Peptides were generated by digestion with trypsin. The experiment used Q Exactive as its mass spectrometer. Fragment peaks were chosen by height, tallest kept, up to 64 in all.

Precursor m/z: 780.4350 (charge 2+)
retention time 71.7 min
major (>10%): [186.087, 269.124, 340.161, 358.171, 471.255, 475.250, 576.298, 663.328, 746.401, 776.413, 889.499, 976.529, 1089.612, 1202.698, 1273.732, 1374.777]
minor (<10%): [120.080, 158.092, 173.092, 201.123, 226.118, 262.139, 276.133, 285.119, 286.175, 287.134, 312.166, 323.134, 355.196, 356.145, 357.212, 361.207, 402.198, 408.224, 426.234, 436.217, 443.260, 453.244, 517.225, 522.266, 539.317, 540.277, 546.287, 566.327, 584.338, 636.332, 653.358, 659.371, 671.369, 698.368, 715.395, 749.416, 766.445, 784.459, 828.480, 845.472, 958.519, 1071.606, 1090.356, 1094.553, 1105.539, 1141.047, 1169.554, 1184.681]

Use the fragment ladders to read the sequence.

The precursor sits at m/z 780.4350 with charge 2+, so the neutral mass is 1558.855 Da.

y series read C-terminus first; origin at water plus a proton (19.018):
y2 262.139: +243.121 = possibly D + K, or R + S (order not shown)
y3 361.207: +99.068 = V
y4 475.250: +114.043 = N
y5 576.298: +101.048 = T
y6 663.328: +87.030 = S
y7 776.413: +113.085 = L/I
y8 889.499: +113.086 = L/I
y9 976.529: +87.030 = S
y10 1089.612: +113.083 = L/I
y11 1202.698: +113.086 = L/I
y12 1273.732: +71.034 = A
y13 1374.777: +101.045 = T
What remains between the final y ion and the whole peptide (MH+)? 185.09 = possibly A + N, or G + Q (order not shown)

Beginning at a proton (1.007), read the b ions from the N-terminus:
b2 186.087: +185.080 = possibly A + N, or G + Q (order not shown)
b3 287.134: +101.047 = T
b4 358.171: +71.037 = A
b5 471.255: +113.084 = L/I
b6 584.338: +113.083 = L/I
b7 671.369: +87.031 = S
b8 784.459: +113.090 = L/I

Putting the steps together: [gap 185.080]TALLSLLSTNV[gap 243.121]. This is not a full sequence. Any L could be I.

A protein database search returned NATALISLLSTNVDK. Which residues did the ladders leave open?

Gap 185.080 -> NA (185.080)
Gap 243.121 -> DK (243.122)
Calculated mass 1558.857 Da; observed 1558.855 Da.

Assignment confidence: 0.99
Peaks accounted for: a2 at 158.092 | internal AT at 173.092 | b2 at 186.087 | internal IS at 201.123 | y2 at 262.139 | b3-H2O at 269.124 | internal TAL at 286.175 | b3 at 287.134 | b4-H2O at 340.161 | internal ATAL at 357.212 | b4 at 358.171 | y3 at 361.207 | internal STNV at 402.198 | a5 at 443.260 | b5-H2O at 453.244 | b5 at 471.255 | y4 at 475.250 | b6-H2O at 566.327 | y5 at 576.298 | b6 at 584.338 | b7-H2O at 653.358 | y6 at 663.328 | b7 at 671.369 | b8-H2O at 766.445 | y7 at 776.413 | b8 at 784.459 | y8 at 889.499 | y9-H2O at 958.519 | y9 at 976.529 | y10-H2O at 1071.606 | y10 at 1089.612 | y11-H2O at 1184.681 | y11 at 1202.698 | y12 at 1273.732 | y13 at 1374.777